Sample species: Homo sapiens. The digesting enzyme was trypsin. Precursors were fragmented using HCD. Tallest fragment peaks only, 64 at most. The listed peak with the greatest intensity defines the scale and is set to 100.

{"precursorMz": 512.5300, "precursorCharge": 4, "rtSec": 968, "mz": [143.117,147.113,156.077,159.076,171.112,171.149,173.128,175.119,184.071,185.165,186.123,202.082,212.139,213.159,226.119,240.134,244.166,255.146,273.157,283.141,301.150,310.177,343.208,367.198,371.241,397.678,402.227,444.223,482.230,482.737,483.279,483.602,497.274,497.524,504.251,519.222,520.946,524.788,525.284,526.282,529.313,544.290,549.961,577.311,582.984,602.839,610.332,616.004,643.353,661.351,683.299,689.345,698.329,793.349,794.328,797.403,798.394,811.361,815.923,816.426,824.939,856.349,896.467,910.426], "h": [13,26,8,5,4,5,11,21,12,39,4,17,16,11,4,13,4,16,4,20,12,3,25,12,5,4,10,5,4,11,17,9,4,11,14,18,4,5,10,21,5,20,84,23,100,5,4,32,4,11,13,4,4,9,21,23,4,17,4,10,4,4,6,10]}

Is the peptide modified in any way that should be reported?
Yes. What should be reported: carbamylation on the N-terminus.

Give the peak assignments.
175.119 is y1 +R | 371.241 is y3 +PV | 186.123 is y3 2+ | 343.208 is y6 2+ +GTR | 524.788 is y9 2+ +PHE | 602.839 is y10 2+ +R | 402.227 is y10 3+ | 526.282 is y13 3+ +EKD | 549.961 is y14 3+ +A | 582.984 is y15 3+ +V | 616.004 is y16 3+ +V | 202.082 is b2 +(carb)-GT | 301.150 is b3 +V | 815.923 is y14-NH3 2+ | 184.071 is b2-H2O | 283.141 is b3-H2O | 273.157 is a3 | 143.117 is int(VA-CO) | 159.076 is int(GT) | 171.112 is int(VA) | 444.223 is int(EGTR)

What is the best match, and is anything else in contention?
(carb)-GTVVAEKDRPHEGTRPVR
P(correct): 90%
Other contenders: none close

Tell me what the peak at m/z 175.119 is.
At m/z 175.119: y1, corresponding to the last residue (R), charge 1+.

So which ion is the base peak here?
The identity of the m/z 582.984 peak is y15 3+: the last 15 residues (VAEKDRPHEGTRPVR), charge 3+.